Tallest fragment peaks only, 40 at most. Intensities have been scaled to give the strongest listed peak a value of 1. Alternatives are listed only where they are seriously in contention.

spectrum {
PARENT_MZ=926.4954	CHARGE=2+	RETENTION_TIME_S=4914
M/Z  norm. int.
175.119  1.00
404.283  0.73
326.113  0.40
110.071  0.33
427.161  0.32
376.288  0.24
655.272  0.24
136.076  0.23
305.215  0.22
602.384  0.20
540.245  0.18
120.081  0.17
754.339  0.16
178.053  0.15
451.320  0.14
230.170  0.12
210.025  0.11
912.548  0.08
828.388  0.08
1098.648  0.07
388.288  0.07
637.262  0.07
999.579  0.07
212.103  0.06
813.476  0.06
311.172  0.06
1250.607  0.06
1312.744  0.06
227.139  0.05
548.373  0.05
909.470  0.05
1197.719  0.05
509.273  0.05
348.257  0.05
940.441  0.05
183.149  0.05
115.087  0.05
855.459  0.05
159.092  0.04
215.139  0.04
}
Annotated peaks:
y1+	175.119
y2+	326.113
y3+	427.161
y4+	540.245
y5+	655.272
y6+	754.339
y8+	940.441
y11+	1250.607
b1+	404.283
b3+	602.384
b5+	813.476
b6+	912.548
b7+	999.579
b8+	1098.648
b9+	1197.719
b10+	1312.744
y5-H2O+	637.262
a1+	376.288
internal PN	212.103
internal LT	215.139
internal PNV	311.172
internal PTPNV	509.273
tag ion	305.215
Ranking: {"[TMTpro]-VPTPNVSVVDLTC[Trioxidation]R": 0.90}
Modifications: a TMTpro tag on the N-terminus and trioxidation on C13
Molecular formula: C72[13C]7H135N19[15N]2O27S
Error: +1.6 ppm
Matched intensity: 71%
Bond coverage: 11 of 13
Measured neutral mass: 1850.976 Da
Order taken from the database: P2-T3, P4-N5

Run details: Organisms in this study: Acyrthosiphon pisum and Mus musculus. Sample conditions: material: tissue membrane protein fraction (pooled TMT mix of six tissues); tmt channels: kidney, heart, brain, liver, brown adipose tissue, white adipose tissue (2 replicates each), tissue mixture; extract: SDC-ACE enriched de-palmitoylated peptides; method: TMTpro labelling, high pH RP fractionation, Orbitrap Exploris 480, HCD; fraction: high pH fraction 04. The digestion used trypsin. MS2 fragmentation method: HCD.